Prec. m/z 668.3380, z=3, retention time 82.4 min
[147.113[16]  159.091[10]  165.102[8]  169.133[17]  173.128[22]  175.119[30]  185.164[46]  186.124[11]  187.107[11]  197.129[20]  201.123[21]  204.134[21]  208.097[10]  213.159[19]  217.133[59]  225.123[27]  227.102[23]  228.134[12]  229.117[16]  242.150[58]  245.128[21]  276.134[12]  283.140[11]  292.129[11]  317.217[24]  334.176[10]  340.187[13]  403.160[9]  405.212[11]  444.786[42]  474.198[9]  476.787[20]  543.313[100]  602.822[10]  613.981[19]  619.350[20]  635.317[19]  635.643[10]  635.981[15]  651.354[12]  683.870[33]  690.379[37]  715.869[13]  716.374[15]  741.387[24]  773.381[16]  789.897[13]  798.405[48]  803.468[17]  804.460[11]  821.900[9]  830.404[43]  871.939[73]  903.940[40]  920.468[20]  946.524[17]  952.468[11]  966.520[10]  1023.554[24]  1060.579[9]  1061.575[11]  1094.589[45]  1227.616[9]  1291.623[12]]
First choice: VPFNDEAYDM(+15.99)SLFK(+42.05)LR (confidence 85%); or something else (confidence 15%)
PTMs: oxidation on M10 and trimethylation on K14; Intensity explained: 37%; Protein match: peptidylprolyl isomerase (PANT1444_LOCUS20519, A0A7S0I4M1); Neutral mass: 2001.992 Da
Ion assignments:
* 169.133 = a2
* 175.119 = y1
* 197.129 = b2
* 444.786 = y7-CH4SO(2+)
* 476.787 = y7(2+)
* 619.350 = y10-CH4SO(2+)
* 635.317 = y15(3+)
* 651.354 = y10(2+)
* 683.870 = y11-CH4SO(2+)
* 715.869 = y11(2+)
* 716.374 = y11(2+) iso1
* 741.387 = y12-CH4SO(2+)
* 773.381 = y12(2+)
* 798.405 = y13-CH4SO(2+)
* 821.900 = y13-NH3(2+)
* 830.404 = y13(2+)
* 871.939 = y14-CH4SO(2+)
* 903.940 = y14(2+)
* 920.468 = y15-CH4SO(2+)
* 952.468 = y15(2+)

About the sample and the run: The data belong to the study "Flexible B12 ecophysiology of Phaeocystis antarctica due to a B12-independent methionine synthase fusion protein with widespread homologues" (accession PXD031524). Source species: Phaeocystis antarctica. The proteins had been digested by trypsin. MS/MS acquired on Q Exactive.